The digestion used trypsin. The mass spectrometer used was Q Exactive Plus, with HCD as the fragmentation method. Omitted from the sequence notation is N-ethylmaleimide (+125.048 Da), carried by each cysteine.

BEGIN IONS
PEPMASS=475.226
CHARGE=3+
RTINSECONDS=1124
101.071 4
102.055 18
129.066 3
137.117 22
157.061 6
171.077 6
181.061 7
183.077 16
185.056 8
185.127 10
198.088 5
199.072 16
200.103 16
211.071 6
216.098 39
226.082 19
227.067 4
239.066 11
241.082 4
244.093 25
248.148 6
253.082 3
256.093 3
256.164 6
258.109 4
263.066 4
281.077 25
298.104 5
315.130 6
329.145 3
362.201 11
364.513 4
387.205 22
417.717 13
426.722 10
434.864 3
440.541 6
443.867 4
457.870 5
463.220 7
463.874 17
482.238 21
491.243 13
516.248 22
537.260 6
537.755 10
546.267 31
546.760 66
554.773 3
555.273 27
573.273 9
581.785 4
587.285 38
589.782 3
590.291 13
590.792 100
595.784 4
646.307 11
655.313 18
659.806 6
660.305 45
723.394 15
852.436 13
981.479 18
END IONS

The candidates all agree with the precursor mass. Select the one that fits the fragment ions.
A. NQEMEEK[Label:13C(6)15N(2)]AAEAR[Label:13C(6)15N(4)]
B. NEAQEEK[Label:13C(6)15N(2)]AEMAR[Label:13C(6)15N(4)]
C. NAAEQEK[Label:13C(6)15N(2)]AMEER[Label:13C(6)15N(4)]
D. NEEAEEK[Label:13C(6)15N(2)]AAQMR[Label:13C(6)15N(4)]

B

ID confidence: 99%
Assigned peaks: 101.071 immonium Q, 102.055 immonium E, 185.127 y(1), 200.103 internal AQ, 216.098 a(2), 226.082 b(2)-H2O, 227.067 b(2)-NH3, 244.093 b(2), 256.164 y(2), 258.109 internal QE, 298.104 b(3)-NH3, 315.130 b(3), 329.145 internal EAQ, 362.201 y(6)^2, 387.205 y(3), 417.717 y(7)-H2O^2, 426.722 y(7)^2, 482.238 y(8)-H2O^2, 491.243 y(8)^2, 516.248 y(4), 546.267 y(9)-H2O^2, 546.760 y(9)-NH3^2, 555.273 y(9)^2, 581.785 y(10)-H2O^2, 587.285 y(5), 590.792 y(10)^2, 646.307 y(11)-H2O^2, 655.313 y(11)^2, 723.394 y(6), 852.436 y(7), 981.479 y(8)